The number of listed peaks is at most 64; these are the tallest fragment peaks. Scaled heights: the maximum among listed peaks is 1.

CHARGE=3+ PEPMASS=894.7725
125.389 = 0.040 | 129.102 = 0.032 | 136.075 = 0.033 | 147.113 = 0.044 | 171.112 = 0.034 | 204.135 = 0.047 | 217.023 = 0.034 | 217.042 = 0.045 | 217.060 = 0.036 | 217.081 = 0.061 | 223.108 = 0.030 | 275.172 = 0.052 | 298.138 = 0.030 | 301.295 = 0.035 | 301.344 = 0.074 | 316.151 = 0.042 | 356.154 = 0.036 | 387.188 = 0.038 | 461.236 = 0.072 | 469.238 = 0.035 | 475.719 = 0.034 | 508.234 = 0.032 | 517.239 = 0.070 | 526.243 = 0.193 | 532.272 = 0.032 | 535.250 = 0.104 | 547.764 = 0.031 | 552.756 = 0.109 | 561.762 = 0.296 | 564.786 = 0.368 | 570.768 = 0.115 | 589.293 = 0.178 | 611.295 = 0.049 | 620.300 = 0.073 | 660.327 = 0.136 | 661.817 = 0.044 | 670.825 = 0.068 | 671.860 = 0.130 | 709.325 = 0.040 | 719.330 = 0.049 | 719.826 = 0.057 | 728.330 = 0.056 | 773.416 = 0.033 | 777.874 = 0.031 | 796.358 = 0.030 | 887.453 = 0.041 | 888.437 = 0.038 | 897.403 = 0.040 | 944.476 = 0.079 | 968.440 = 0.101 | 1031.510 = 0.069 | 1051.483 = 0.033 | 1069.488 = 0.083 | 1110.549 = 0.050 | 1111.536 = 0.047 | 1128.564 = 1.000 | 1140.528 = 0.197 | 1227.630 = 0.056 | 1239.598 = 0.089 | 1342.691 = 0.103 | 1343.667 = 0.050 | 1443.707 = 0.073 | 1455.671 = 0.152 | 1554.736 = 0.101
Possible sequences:
- SYSRSGASTATAVTDVPSGNLAGAGEAGK [very high, 99%]
Mods: none
Formula: C110H180N34O44
Calculated monoisotopic mass: 2681.2893 Da
Matched intensity: 84%
Cleavages seen: 21 of 28
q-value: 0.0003
Organism: Mus musculus
Observed mass: 2681.296 Da
Termini: one end was not made by the enzyme
Labelled peaks: [(129.102, "y1-H2O"), (136.075, "immonium Y"), (147.113, "y1"), (171.112, "internal AV"), (204.135, "y2"), (217.081, "internal TD"), (223.108, "a2"), (275.172, "y3"), (298.138, "internal VTD-H2O"), (316.151, "internal VTD"), (356.154, "internal PSGN"), (387.188, "y4-NH3"), (461.236, "y5"), (469.238, "internal PSGNL"), (475.719, "b10-H2O++"), (526.243, "b11-H2O++"), (532.272, "y6"), (535.250, "b11++"), (561.762, "b12-H2O++"), (564.786, "y13++"), (570.768, "b12++"), (589.293, "y7"), (611.295, "b13-H2O++"), (620.300, "b13++"), (660.327, "y8"), (661.817, "b14-H2O++"), (670.825, "b14++"), (709.325, "b7"), (719.330, "b15-H2O++"), (719.826, "b15-NH3++"), (773.416, "y9"), (777.874, "b16++"), (796.358, "b8"), (887.453, "y10"), (897.403, "b9"), (944.476, "y11"), (968.440, "b10"), (1031.510, "y12"), (1051.483, "b11-H2O"), (1069.488, "b11"), (1110.549, "y13-H2O"), (1111.536, "b24++"), (1128.564, "y13"), (1140.528, "b12"), (1227.630, "y14"), (1239.598, "b13"), (1443.707, "y16"), (1455.671, "b15"), (1554.736, "b16")]

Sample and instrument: Biological source: Mus musculus. Sample details: strain: C57BL/10J; extract: SDS lysate, MED FASP LysC and trypsin digest. Proteolysis: trypsin. Fragmentation was carried out by HCD, with Q Exactive HF as the instrument.